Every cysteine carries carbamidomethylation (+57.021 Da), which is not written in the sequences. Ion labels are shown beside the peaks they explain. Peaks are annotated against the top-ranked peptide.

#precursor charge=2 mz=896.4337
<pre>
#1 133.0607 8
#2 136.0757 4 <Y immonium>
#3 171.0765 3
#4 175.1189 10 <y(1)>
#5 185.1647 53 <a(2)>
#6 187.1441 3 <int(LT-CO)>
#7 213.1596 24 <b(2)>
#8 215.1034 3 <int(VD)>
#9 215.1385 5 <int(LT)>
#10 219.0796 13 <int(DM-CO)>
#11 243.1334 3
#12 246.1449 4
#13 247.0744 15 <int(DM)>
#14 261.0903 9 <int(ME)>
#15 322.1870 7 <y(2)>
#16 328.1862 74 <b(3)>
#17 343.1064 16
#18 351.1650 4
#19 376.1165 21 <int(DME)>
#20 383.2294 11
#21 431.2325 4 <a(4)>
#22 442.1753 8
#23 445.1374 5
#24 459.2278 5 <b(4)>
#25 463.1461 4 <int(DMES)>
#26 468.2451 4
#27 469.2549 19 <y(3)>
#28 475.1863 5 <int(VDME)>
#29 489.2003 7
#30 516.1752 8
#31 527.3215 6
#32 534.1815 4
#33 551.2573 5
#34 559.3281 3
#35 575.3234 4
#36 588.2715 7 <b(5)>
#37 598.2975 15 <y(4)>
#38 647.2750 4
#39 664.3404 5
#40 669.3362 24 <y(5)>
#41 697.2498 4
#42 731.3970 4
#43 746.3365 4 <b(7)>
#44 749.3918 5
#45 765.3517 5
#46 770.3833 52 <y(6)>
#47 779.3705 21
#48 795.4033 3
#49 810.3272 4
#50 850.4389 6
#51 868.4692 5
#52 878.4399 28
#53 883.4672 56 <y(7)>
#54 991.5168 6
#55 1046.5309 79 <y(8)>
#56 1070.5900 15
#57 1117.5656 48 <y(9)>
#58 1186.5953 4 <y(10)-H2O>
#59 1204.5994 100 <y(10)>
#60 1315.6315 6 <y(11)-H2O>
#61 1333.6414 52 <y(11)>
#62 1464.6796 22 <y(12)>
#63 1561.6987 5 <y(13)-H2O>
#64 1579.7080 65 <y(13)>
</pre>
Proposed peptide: LVDMESAYLTAEFFR (99%)
Formula: C82H122N18O25S
Monoisotopic mass: 1790.8549 Da
Mass error: -1.2 ppm
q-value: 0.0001

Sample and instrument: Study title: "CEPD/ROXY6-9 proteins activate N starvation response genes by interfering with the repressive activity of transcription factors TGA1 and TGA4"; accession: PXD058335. Origin (species): Arabidopsis thaliana. Conditions of this sample: strain: Col-0; material: root; treatment: biotin 150 µM, 1 h; extract: streptavidin pull-down of biotinylated proteins. The proteins were cleaved with trypsin. MS used: Q Exactive HF. The software merged each recognised isotope cluster into one peak at charge 1.